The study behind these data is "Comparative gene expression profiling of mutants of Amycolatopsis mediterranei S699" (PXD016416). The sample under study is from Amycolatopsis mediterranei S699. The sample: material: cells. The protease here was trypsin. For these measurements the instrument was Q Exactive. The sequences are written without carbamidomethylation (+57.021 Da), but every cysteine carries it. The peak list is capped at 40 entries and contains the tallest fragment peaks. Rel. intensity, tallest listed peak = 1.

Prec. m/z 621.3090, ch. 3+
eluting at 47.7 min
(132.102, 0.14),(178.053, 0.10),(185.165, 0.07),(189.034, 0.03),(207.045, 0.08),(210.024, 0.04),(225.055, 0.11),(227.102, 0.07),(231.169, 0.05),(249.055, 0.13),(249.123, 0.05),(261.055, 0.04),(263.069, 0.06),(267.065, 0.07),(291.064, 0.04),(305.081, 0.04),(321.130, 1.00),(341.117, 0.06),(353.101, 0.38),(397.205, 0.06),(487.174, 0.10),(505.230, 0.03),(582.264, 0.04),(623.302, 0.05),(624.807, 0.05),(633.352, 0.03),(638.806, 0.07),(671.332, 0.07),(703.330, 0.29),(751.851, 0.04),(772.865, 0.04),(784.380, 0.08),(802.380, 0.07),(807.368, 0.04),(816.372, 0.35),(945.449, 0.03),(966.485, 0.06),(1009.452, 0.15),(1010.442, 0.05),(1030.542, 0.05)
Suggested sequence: EGRPM[Oxidation]VGEHPGIEPEVI
Match confidence: high
Precursor error: +0.6 ppm | Bonds covered: 7 of 16 | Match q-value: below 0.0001 | From protein: Rhodanese-like protein (RAM_00695, A0A9R0U5H8) | Residues: 103-119 | Order not shown by the fragments: E1-H9, P10-G11
Peaks accounted for: {"132.102": "y_1", "231.169": "y_2", "397.205": "int(PGIE)", "505.230": "b_9 2+", "582.264": "b_11 2+", "623.302": "int(PGIEPE)", "638.806": "b_12 2+", "703.330": "b_13 2+", "751.851": "b_14 2+", "807.368": "b_15-H2O 2+", "816.372": "b_15 2+", "945.449": "b_9-CH4SO", "1009.452": "b_9"}